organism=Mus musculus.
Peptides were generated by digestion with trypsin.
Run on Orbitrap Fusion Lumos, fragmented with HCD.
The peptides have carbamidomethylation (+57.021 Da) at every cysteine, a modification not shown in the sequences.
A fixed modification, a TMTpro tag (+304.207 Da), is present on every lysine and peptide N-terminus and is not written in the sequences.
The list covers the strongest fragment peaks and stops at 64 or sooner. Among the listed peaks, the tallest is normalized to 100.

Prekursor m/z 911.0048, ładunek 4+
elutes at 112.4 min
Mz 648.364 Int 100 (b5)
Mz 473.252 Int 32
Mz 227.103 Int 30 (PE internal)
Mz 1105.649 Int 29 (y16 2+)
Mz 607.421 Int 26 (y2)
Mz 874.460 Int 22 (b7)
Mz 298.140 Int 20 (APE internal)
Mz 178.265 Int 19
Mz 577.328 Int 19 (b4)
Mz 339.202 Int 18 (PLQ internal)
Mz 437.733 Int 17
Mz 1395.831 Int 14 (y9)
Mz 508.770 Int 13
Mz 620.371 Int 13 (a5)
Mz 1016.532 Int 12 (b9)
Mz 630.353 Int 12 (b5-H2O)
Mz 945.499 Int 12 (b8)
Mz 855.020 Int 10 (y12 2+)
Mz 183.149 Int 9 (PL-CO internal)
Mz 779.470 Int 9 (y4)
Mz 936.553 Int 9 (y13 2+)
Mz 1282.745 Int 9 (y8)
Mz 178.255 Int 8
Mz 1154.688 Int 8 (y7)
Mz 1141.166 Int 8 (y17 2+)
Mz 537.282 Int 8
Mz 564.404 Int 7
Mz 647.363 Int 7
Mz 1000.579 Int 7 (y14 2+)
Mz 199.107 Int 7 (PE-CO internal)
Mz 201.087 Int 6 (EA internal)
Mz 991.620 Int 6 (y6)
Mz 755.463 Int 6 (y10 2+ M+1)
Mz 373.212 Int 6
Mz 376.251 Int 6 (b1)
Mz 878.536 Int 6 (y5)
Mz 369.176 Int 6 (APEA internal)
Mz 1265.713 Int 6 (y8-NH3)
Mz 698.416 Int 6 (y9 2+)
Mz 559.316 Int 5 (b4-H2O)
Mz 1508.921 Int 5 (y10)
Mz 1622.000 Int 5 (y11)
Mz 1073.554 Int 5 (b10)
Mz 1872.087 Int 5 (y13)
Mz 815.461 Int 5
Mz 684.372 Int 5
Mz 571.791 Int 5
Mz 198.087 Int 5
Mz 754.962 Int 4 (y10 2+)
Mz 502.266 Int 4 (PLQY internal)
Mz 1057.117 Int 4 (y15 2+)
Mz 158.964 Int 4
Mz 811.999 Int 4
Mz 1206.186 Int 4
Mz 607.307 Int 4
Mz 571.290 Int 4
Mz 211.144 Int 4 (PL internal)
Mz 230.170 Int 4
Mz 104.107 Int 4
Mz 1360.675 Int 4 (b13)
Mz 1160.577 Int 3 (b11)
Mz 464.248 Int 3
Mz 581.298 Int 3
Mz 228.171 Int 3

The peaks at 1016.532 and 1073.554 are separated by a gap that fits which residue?
The residue mass of glycine (G) is 57.021, which matches the gap of 57.022.

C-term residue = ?
The residue is arginine (R).

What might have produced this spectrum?
AGGSAPEAAGSAEAPLQYSLLLQYLVGDKR (confidence 0.99)

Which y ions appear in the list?
y2, y4, y5, y6, y7, y8, y9, y10, y11, y12, y13, y14, y15, y16 and y17.

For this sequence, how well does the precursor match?
The calculated m/z comes out at 911.0012, for an error of +3.9 ppm.